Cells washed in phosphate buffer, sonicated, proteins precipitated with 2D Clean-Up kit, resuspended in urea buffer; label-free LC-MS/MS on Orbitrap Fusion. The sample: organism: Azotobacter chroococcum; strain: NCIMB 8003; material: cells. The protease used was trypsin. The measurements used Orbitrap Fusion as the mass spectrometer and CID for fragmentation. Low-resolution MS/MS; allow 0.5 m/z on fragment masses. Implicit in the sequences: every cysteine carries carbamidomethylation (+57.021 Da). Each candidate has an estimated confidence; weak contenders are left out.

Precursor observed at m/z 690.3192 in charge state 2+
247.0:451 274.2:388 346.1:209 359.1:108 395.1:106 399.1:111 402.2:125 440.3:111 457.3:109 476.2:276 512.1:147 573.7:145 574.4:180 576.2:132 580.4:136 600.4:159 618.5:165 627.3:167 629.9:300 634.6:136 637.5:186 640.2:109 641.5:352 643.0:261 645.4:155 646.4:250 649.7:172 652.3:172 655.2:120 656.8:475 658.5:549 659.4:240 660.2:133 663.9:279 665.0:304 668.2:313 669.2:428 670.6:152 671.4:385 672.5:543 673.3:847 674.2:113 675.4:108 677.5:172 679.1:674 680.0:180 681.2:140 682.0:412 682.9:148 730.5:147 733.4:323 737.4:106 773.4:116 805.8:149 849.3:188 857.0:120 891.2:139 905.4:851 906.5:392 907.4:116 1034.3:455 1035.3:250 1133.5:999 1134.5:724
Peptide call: VM[+15.9949]VEGDDESQVR
Posterior probability: 0.99
Other possibilities: none in contention
Modified residues: oxidation on M2; Elemental formula: C54H90N16O24S; Theoretical neutral mass: 1378.6035 Da; Matched intensity: 33%; Bonds covered: 8 of 11; Stretches of unproven order: V1-M2, G5-D6, V11-R12
Identified fragments: b2 at 247.0 | y2 at 274.2 | b3 at 346.1 | y3 at 402.2 | b4-H2O at 457.3 | y5 at 618.5 | y6 at 733.4 | b8 at 891.2 | y8 at 905.4 | y8+i at 906.5 | y9 at 1034.3 | y9+i at 1035.3 | y10 at 1133.5 | y10+i at 1134.5